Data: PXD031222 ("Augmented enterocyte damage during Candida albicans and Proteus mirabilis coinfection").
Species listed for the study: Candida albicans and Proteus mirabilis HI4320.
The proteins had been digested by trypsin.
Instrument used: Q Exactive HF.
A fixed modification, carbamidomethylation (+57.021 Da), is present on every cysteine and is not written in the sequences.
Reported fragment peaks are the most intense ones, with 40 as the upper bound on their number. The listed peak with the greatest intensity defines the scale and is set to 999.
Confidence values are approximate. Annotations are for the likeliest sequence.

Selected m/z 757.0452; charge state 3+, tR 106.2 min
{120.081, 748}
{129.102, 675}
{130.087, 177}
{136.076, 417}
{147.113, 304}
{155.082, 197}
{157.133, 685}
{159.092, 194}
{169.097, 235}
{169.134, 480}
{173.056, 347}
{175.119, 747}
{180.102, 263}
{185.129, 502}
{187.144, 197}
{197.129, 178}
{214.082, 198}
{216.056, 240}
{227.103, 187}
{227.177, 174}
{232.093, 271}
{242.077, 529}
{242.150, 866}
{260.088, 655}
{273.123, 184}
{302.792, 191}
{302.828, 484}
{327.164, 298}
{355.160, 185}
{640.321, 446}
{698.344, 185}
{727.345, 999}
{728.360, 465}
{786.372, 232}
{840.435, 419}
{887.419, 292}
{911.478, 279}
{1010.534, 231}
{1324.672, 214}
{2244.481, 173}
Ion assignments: imm F at 120.081, b2 at 173.056, y1 at 175.119, a3 at 232.093, b3-H2O at 242.077, b3 at 260.088, b4-H2O at 355.160, y6 at 640.321, y7 at 727.345, y8 at 840.435, y9 at 911.478, y10 at 1010.534
Peptide matches:
- DGSITTTNRPTDVAISGGGFFR	very likely, 90%
Mods: none
Monoisotopic mass: 2268.1135 Da
Precursor mass error: +0.1 ppm
Matched intensity: 40%
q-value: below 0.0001
Protein match: Flagellar hook protein FlgE (flgE, B4EYN6)
Location: 63-84
Organism: Proteus mirabilis